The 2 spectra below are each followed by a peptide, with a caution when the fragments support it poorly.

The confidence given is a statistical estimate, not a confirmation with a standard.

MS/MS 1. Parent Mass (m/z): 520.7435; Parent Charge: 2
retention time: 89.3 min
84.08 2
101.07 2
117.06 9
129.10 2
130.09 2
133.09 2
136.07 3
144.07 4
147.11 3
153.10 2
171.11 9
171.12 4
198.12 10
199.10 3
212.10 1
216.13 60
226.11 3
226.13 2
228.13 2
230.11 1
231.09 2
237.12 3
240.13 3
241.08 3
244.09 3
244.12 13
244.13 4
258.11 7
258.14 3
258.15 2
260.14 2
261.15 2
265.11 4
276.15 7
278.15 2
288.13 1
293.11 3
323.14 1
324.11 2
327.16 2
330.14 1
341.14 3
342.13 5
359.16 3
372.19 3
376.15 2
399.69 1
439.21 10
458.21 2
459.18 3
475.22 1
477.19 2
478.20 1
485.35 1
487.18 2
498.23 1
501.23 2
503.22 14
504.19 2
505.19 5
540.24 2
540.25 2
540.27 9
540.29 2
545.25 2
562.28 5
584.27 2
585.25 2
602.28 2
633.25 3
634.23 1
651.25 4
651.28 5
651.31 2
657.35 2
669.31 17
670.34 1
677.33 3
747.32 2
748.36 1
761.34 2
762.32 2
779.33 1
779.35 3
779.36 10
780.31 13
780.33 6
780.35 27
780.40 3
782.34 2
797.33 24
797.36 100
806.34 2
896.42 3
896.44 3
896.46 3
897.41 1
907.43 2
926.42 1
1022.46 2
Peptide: (cam)-SVQETYEK
P(correct): 75%
Alternatives: none of these, probability 25%
Fragment assignments:
797.36 y6+
780.35 y6-NH3+
669.31 y5+
244.12 b2+
439.21 y3+
779.36 y6-H2O+
117.06 a1+
540.27 y4+
276.15 y2+
258.11 QE internal
341.14 QET-H2O internal
136.07 imm. Y
359.16 QET internal
147.11 y1+
372.19 b3+
896.44 y7+
602.28 b5+
501.23 b4+
129.10 y1-H2O+
101.07 imm. Q
130.09 y1-NH3+
747.32 b6-H2O+
584.27 b5-H2O+
585.25 b5-NH3+

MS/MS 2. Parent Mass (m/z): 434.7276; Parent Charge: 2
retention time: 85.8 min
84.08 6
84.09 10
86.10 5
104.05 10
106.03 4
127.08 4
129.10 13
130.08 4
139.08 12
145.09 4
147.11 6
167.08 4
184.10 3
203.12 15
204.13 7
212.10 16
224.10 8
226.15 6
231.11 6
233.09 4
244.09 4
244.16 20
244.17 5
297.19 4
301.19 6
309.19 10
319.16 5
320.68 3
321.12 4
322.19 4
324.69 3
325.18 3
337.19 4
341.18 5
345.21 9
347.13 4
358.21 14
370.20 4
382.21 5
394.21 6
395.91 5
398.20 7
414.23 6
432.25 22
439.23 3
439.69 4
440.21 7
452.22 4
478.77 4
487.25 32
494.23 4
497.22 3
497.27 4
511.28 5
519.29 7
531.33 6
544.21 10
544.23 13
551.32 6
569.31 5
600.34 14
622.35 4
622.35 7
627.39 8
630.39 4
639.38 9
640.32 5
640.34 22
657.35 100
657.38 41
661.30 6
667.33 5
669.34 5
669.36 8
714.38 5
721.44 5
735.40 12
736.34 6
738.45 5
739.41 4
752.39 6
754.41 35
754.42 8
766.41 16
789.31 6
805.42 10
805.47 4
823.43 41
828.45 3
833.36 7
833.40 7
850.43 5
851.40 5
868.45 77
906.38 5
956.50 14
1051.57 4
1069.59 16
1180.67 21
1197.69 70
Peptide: (cam)-GPGLENPK
P(correct): 80%
Alternatives: none of these, probability 20%
Fragment assignments:
657.35 y6+
868.45 p+
754.41 y7+
487.25 y4+
244.16 y2+
212.10 b2+
358.21 y3+
600.34 y5+
129.10 y1-H2O+
147.11 y1+
341.18 y3-NH3+
640.32 y6-NH3+
86.10 imm. L/I
382.21 b4+
130.08 y1-NH3+
184.10 a2+

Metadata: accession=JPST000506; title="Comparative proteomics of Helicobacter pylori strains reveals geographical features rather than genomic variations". Sample conditions: organism: Helicobacter pylori. Cleaved with trypsin.